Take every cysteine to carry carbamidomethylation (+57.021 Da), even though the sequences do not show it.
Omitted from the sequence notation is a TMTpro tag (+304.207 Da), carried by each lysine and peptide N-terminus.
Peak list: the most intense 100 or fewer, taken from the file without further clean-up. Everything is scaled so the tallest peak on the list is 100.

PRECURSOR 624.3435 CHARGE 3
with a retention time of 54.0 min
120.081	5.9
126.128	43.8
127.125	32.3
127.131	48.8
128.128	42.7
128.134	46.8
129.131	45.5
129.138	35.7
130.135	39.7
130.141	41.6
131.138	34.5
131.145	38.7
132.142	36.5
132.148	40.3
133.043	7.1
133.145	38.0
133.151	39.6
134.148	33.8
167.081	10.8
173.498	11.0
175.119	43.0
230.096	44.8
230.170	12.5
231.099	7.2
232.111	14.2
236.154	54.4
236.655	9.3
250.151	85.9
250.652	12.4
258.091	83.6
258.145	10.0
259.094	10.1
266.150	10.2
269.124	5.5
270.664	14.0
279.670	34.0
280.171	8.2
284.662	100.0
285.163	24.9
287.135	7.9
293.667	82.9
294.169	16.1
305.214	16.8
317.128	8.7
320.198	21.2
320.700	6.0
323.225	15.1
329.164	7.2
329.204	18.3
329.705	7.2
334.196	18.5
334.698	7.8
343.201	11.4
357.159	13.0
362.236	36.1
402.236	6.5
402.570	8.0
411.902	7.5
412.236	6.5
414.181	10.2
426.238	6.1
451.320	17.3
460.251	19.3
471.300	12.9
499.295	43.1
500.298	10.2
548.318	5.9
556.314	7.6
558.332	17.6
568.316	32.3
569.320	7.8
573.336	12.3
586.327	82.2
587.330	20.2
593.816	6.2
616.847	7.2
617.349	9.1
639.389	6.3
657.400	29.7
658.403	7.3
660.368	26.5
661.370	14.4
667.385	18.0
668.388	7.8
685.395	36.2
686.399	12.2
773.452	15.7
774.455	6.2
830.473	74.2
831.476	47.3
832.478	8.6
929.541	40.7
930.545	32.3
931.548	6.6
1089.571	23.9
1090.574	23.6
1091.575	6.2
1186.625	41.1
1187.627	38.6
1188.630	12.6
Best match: GHSVPCVGLSIGVER
Confidence in the match: 99%
Molecular formula: C74[13C]7H136N22[15N]2O24S; Calculated mass: 1870.0056 Da; Precursor error: +1.7 ppm; Bond coverage: 12 of 14; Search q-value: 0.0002; Order not shown by the fragments: G12-E14
Peak labels: y_1 at 175.119, y_4 at 460.251, y_5 at 573.336, y_6 at 660.368, y_7 at 773.452, y_8 at 830.473, y_9 at 929.541, y_10 at 1089.571, y_11 at 1186.625, y_11^2 at 593.816, b_1 at 362.236, b_2 at 499.295, b_2^2 at 250.151, b_3 at 586.327, b_3^2 at 293.667, b_4 at 685.395, b_4^2 at 343.201, y_2-17 at 287.135, y_5-17 at 556.314, b_3-18 at 568.316, b_3-18^2 at 284.662, b_4-18 at 667.385, b_4-18^2 at 334.196, a_2 at 471.300, a_3 at 558.332, a_4 at 657.400, internal-PC-28 at 230.096, internal-PC at 258.091, internal-GLS at 258.145, internal-CVG at 317.128, internal-VPC at 357.159, internal-PCVG at 414.181, imm(C(cam)) at 133.043, cleaved tag at 305.214, reporter ion at 126.128, reporter ion at 127.125, reporter ion at 127.131, reporter ion at 128.128, reporter ion at 128.134, reporter ion at 129.131, reporter ion at 129.138, reporter ion at 130.135, reporter ion at 130.141, reporter ion at 131.138, reporter ion at 131.145, reporter ion at 132.142, reporter ion at 132.148, reporter ion at 133.145, reporter ion at 133.151, reporter ion at 134.148, internal-PC-28 M+1 at 231.099, b_2^2 M+1 at 250.652, internal-PC M+1 at 259.094, b_3-18^2 M+1 at 285.163, b_3^2 M+1 at 294.169, b_4-18^2 M+1 at 334.698, b_2 M+1 at 500.298, b_3-18 M+1 at 569.320, b_3 M+1 at 587.330, a_4 M+1 at 658.403, y_6 M+1 at 661.370, b_4-18 M+1 at 668.388, b_4 M+1 at 686.399, y_7 M+1 at 774.455, y_8 M+1 at 831.476, y_8 M+2 at 832.478, y_9 M+1 at 930.545, y_9 M+2 at 931.548, y_10 M+1 at 1090.574, y_10 M+2 at 1091.575, y_11 M+1 at 1187.627, y_11 M+2 at 1188.630

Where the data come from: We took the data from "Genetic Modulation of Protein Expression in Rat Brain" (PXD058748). The sample comes from Rattus norvegicus. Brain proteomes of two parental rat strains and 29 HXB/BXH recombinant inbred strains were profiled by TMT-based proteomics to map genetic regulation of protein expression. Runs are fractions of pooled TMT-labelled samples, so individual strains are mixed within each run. Sample details: material: whole brain. Protein cleavage by trypsin. These are HCD spectra acquired on Orbitrap Fusion.